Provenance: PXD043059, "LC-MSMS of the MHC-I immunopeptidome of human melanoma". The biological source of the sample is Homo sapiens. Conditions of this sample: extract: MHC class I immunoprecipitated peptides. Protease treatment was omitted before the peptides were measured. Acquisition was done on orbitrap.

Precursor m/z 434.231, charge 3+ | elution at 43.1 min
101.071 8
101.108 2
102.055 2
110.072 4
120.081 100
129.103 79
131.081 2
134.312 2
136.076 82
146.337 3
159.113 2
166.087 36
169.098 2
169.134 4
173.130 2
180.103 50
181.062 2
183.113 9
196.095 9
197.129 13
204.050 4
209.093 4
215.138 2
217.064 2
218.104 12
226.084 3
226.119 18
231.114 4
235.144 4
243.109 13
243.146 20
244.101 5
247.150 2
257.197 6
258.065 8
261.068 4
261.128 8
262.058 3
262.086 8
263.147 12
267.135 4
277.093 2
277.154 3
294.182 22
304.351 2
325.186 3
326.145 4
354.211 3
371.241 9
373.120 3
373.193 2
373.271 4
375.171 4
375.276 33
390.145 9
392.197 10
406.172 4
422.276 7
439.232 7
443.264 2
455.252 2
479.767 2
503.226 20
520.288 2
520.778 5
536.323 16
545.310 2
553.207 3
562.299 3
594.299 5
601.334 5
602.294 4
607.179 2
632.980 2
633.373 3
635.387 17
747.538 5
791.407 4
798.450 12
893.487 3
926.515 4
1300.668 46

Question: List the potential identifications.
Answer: LM(ox)NQYVNKKF [confident, 99%]

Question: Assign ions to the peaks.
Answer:
120.08 → Imm-F
136.08 → Imm-Y
1300.67 → precursor
166.09 → y1
294.18 → y2
503.23 → b4
635.39 → y5
536.32 → y4
197.13 → b2-CH4SO
798.45 → y6
390.15 → internal M(ox)NQ
371.24 → internal NKK
261.13 → b2
101.07 → Imm-Q
439.23 → b4-CH4SO
422.28 → y3
594.30 → y9++
520.78 → y8++
375.17 → b3
406.17 → internal NQY
602.29 → b5-CH4SO
926.52 → y7
553.21 → internal M(ox)NQY
562.30 → y9-CH4SO++
277.15 → y2-NH3
455.25 → y7-NH3++
101.11 → Imm-K

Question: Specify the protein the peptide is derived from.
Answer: Ras-related protein Rab-7a (RAB7A, P51149), residues 24 to 33.